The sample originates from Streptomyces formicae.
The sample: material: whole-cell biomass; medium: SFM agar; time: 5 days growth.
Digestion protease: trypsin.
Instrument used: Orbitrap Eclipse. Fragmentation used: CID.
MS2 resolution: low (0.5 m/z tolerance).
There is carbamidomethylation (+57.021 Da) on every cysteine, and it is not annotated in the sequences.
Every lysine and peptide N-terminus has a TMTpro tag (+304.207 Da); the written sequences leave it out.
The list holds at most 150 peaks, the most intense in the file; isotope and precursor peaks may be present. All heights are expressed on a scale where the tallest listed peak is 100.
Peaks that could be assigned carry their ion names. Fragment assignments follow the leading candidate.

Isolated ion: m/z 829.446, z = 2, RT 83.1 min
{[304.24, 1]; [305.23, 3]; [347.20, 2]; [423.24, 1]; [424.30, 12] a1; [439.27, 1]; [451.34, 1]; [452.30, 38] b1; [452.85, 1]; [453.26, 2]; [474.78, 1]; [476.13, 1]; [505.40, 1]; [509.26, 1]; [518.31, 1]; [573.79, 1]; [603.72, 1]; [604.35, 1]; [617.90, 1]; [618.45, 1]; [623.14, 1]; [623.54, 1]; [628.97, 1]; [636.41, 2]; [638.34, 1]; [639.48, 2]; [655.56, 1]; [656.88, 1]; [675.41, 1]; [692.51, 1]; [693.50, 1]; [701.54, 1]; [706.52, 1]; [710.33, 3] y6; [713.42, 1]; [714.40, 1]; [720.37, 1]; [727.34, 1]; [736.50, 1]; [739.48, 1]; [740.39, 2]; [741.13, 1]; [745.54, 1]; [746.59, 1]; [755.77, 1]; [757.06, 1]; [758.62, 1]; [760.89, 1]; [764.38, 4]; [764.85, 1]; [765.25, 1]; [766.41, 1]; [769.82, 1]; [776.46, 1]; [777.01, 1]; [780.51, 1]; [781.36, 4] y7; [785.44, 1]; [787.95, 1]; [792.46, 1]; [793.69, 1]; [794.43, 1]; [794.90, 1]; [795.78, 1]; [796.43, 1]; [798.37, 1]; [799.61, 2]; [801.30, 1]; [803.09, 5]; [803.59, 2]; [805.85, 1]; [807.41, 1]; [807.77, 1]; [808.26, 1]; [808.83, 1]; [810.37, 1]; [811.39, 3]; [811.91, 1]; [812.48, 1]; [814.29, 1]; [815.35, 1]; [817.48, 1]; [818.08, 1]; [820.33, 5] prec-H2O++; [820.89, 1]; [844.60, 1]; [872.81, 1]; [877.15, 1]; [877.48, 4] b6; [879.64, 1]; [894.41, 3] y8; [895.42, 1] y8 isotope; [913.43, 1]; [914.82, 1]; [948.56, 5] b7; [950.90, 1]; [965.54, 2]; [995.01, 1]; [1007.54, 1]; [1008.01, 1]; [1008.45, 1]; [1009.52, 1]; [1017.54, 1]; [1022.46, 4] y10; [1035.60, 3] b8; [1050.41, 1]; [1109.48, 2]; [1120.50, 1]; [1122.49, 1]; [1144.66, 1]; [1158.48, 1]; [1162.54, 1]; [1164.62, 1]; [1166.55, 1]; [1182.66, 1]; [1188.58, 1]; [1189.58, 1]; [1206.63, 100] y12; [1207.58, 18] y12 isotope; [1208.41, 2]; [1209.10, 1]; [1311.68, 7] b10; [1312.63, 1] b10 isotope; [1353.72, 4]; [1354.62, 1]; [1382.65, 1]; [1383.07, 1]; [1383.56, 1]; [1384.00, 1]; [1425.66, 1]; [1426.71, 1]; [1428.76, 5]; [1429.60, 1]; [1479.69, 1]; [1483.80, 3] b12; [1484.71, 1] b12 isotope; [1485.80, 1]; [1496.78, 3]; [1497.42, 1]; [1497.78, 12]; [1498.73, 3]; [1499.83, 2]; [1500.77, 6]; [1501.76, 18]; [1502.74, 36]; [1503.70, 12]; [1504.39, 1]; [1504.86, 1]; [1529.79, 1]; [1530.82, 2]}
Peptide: FPSGALASFEATR
Certainty: very strong
Elemental formula: C69[13C]7H117N17[15N]2O22
Theoretical neutral mass: 1656.8796 Da
Backbone bonds with an ion: 8 of 12
Source protein: Oxidoreductase (KY5_6929, A0A291QK96)
Position in protein: 274-286
Protein's organism: Streptomyces formicae